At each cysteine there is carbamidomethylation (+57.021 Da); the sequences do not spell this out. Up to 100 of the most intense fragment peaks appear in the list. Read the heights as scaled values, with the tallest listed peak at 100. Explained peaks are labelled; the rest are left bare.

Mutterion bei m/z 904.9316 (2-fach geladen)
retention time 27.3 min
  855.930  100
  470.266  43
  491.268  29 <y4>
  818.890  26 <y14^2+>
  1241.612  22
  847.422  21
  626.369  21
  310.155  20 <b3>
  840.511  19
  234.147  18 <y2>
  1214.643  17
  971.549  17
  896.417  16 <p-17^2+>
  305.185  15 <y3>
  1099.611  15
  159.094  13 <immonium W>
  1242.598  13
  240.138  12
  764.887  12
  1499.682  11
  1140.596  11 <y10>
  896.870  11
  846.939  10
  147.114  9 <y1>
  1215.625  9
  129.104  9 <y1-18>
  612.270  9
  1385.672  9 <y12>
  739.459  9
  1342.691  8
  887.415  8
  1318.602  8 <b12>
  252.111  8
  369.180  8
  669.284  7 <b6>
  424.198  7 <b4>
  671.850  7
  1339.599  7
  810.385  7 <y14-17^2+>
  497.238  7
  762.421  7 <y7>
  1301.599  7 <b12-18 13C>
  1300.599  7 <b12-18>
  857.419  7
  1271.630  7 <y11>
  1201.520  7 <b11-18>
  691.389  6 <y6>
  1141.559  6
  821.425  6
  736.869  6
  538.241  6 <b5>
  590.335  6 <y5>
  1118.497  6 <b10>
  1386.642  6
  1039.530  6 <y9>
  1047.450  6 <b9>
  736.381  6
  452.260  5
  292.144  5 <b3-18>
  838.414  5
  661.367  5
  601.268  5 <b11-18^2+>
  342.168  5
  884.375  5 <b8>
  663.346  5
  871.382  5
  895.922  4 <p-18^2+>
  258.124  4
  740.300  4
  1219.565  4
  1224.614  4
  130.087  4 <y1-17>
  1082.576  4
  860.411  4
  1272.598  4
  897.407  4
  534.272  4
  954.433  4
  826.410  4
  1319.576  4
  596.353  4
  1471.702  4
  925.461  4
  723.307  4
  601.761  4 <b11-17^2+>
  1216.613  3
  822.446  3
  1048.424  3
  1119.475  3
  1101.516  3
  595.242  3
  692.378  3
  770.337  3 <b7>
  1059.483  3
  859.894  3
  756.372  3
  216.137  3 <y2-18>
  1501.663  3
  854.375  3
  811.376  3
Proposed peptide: TAHNNMTNYATVWASK (highly likely, 90%)
PTMs: none
Chemical formula: C78H117N23O25S
Calculated mass: 1807.8312 Da
Mass error: +9.7 ppm
Share of listed intensity explained: 34%
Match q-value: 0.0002

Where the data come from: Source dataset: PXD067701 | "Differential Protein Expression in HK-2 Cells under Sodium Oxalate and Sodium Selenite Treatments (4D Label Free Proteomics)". The sample comes from Homo sapiens. Experimental condition: strain: HK-2; material: cells. Enzymatic digestion was performed using trypsin. These are HCD spectra acquired on Q Exactive.